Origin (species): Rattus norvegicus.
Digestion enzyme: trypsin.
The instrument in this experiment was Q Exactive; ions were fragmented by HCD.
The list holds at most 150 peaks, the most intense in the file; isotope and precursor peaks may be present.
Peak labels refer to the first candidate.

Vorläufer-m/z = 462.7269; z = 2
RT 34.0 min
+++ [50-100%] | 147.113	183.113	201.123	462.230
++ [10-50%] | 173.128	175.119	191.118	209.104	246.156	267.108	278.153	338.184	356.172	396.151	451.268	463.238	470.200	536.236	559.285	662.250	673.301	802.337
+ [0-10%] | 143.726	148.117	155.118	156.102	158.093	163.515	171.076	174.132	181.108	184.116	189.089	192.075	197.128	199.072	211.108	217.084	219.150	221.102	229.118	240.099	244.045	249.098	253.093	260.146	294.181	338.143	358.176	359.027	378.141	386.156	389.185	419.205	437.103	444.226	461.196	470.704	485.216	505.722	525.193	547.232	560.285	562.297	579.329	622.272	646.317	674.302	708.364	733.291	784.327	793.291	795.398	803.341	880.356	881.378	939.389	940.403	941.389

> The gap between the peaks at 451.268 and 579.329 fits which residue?
Gap 128.061: glutamine (Q), residue mass 128.059.

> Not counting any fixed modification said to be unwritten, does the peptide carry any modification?
No modifications to list.

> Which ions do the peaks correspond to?
mz,ion
175.119,y(1)
338.184,y(2)
451.268,y(3)
199.072,b(2)-H2O
158.093,y(1)-NH3
562.297,y(4)-NH3
189.089,a(2)
708.364,y(5)
795.398,y(6)
579.329,y(4)
733.291,b(6)-NH3
217.084,b(2)

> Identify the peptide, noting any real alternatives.
ESEQIYR - secure, 99%

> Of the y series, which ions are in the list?
y1, y2, y3, y4, y5 and y6.

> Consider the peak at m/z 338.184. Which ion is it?
m/z 338.184: y(2), the last 2 residues (YR), charge 1+.

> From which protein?
Rat MHC class I cell surface antigen mRNA (Q31265), residues 89 to 95; number of other genes with the same peptide: 1.